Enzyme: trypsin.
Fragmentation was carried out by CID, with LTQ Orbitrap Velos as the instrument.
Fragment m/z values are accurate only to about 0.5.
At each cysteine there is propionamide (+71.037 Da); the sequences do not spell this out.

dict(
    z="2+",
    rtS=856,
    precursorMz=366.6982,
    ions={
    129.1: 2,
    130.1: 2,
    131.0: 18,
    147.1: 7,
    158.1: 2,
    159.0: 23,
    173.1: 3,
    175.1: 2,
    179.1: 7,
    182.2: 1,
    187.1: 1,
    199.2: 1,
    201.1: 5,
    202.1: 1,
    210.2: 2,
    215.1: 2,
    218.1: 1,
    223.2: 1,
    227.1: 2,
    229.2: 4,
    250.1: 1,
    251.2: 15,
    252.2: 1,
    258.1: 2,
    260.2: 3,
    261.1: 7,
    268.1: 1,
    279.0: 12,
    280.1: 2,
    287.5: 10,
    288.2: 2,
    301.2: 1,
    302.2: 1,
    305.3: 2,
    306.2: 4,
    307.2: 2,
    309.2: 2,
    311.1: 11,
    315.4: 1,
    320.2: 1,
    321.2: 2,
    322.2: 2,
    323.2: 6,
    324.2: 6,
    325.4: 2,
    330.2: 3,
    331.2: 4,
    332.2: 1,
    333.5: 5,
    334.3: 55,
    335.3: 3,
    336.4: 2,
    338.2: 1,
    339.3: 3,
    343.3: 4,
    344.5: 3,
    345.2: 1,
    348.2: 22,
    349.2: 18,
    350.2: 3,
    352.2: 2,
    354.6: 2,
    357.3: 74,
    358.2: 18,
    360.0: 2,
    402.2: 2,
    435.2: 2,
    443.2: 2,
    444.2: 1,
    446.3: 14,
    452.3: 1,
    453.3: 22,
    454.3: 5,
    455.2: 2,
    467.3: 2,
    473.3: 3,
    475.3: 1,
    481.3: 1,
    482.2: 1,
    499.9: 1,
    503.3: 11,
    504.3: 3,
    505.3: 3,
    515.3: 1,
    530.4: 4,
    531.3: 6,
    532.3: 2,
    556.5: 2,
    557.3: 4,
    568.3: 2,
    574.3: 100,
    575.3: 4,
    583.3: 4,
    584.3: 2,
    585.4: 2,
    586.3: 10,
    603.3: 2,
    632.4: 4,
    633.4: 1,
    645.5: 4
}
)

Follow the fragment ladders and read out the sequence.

Precursor: m/z 366.6982; charge: 2+; neutral mass: 731.382 Da.

We read the y series from the C-terminus, starting from water plus a proton (19.018):
y1 147.1: +128.1 = K/Q
y2 260.2: +113.1 = L/I
y3 331.2: +71.0 = A
y4 446.3: +115.1 = D
y5 574.3: +128.0 = K/Q
y6 645.5: +71.2 = A
Whole peptide (MH+) minus the last y ion: 86.9 = S

Take a proton (1.007) as the start and read the b series from the N-terminus:
b2 159.0: +158.0 = a gap that may be A + S, or G + T (this step gives no order)
b? 473.3: +314.3 = a gap that may be K/Q + W (this step gives no order)
b? 586.3: +113.0 = L/I
Going from the last b ion to the whole peptide (MH+ minus water): 128.1 = K/Q

Peptide: SAQDAIK | calculated mass: 731.381 Da. The masses do not tell L from I or K from Q, so that choice is not read from the ladders.

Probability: 99%
What each peak is:
- 129.1: y1-H2O
- 131.0: a2
- 147.1: y1
- 159.0: b2
- 260.2: y2
- 331.2: y3
- 357.3: prec-H2O^2
- 446.3: y4
- 473.3: b5
- 557.3: y5-NH3
- 568.3: b6-H2O
- 574.3: y5
- 575.3: y5 13C
- 586.3: b6
- 645.5: y6